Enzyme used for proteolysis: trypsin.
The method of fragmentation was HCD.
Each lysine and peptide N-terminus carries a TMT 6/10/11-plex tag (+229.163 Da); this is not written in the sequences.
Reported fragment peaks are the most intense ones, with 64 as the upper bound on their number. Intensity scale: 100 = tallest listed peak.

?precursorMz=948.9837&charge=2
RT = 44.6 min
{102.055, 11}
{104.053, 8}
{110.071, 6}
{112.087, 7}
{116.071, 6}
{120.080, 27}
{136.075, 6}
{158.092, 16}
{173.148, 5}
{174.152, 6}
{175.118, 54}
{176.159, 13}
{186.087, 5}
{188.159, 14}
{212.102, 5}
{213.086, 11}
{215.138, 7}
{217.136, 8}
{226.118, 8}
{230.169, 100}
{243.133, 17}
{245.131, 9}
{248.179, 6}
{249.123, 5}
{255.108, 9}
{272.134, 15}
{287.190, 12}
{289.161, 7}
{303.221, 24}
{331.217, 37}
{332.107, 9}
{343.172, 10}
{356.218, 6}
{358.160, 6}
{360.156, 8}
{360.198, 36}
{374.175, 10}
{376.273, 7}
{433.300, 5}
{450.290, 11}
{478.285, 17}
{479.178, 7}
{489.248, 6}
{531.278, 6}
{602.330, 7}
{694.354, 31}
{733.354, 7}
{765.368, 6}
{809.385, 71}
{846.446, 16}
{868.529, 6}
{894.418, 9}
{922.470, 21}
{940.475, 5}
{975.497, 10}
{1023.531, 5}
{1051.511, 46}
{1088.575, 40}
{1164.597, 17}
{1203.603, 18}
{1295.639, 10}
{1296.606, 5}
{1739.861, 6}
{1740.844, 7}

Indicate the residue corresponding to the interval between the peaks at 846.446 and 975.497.
It works out to 129.051, which fits glutamate (E) (residue mass 129.043).

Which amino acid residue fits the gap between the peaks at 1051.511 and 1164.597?
The two peaks differ by 113.086; this matches leucine or isoleucine (L/I), residue mass 113.084.

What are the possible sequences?
TFTDDIELMLEANR
P(correct): 0.90

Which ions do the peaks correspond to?
102.055	imm. E
104.053	imm. M
112.087	imm. R-NH3
120.080	imm. F
158.092	y1-NH3
175.118	y1
186.087	AN internal
215.138	IE-CO internal
217.136	LM-CO internal
230.169	tag ion
243.133	IE internal
245.131	LM internal
249.123	FT internal
272.134	y2-NH3
289.161	y2
303.221	a1
331.217	b1
332.107	TDD internal
343.172	y3-NH3
356.218	IEL internal
358.160	DIE internal
360.198	y3
374.175	ELM internal
450.290	a2
478.285	b2
479.178	FTDD internal
602.330	y5
694.354	b4
809.385	b5
846.446	y7
922.470	b6
940.475	precursor-NH3^2
975.497	y8
1051.511	b7
1088.575	y9
1164.597	b8
1203.603	y10
1295.639	b9